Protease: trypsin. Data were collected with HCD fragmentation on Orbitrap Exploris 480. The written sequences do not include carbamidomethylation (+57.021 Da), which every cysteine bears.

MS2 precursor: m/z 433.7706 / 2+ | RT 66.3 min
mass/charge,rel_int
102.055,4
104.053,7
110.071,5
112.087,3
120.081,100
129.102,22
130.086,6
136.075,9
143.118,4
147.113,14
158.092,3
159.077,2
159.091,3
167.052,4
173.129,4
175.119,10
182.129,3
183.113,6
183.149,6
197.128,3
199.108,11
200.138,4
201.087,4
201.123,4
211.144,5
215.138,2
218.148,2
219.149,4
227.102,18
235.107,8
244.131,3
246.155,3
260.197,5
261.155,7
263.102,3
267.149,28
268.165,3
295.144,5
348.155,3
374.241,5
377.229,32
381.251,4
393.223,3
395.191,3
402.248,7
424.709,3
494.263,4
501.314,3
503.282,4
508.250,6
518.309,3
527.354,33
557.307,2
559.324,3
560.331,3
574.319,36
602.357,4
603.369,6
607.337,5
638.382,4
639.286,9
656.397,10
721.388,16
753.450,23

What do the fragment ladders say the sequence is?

A precursor at m/z 433.7706 with charge 2+ means a neutral mass of 865.527 Da.

y ions, from the C-terminus, starting at water plus a proton (19.018):
y1 147.113: +128.095 = K
y2 260.197: +113.084 = L/I
y 527.354: +267.157 = a stretch of undetermined residues
y 656.397: +129.043 = E
y 753.450: +97.053 = P
Gap from the last y ion to MH+: 113.08 = L/I

From these steps alone: LPE[gap 267.157]LK. Leu and Ile weigh the same, so both are written L.

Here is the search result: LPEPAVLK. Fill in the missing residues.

267.157: PAV, 267.158 by calculation
Calculated mass 865.527 Da; observed 865.527 Da.

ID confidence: 98%
Assigned peaks: E immonium = 102.06, y1-H2O = 129.10, y1-NH3 = 130.09, y1 = 147.11, a2 = 183.15, b2 = 211.14, y2 = 260.20, PAV internal = 268.17, y7^2+ = 377.23, PAVL internal = 381.25, PEPA internal = 395.19, PEPAV internal = 494.26, y5 = 527.35, y6-H2O = 638.38, y6 = 656.40, y7 = 753.45
Likely interfering peptide: FFAELNK, charge 2, m/z 434.73; its peaks: y2 = 261.16, b2 = 295.14, y3 = 374.24, y4 = 503.28, y5 = 574.32, y6 = 721.39